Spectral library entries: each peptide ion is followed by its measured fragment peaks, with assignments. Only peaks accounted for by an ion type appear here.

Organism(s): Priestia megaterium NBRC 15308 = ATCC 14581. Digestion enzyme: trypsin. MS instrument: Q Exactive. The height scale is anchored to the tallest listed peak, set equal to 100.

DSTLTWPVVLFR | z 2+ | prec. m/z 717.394
120.0810;6 (imm(F))
158.0929;2 (y(1)-NH3)
159.0916;8 (imm(W))
169.1338;11 (internal-PV-CO)
175.0708;3 (a(2))
175.1185;19 (y(1))
185.0556;6 (b(2)-H2O)
187.1438;10 (internal-TL-CO)
197.1282;21 (internal-PV)
203.0661;3 (b(2))
215.1382;10 (internal-TL)
270.1233;6 (internal-TW-H2O)
286.1035;47 (b(3)-H2O)
288.1343;3 (internal-TW)
296.1972;16 (internal-PVV)
298.1769;5 (internal-TLT-H2O)
304.1157;8 (b(3))
305.1606;3 (y(2)-NH3)
316.1858;2 (internal-TLT)
322.1873;6 (y(2))
383.2056;2 (internal-WPV)
399.1882;4 (b(4)-H2O)
409.2799;6 (internal-PVVL)
418.2435;4 (y(3)-NH3)
435.2727;11 (y(3))
500.2310;3 (b(5)-H2O)
534.3384;7 (y(4))
730.4606;100 (y(6))
899.5228;3 (y(7)-NH3)
916.5383;30 (y(7))
1017.5883;27 (y(8))
Estimated probability: 99%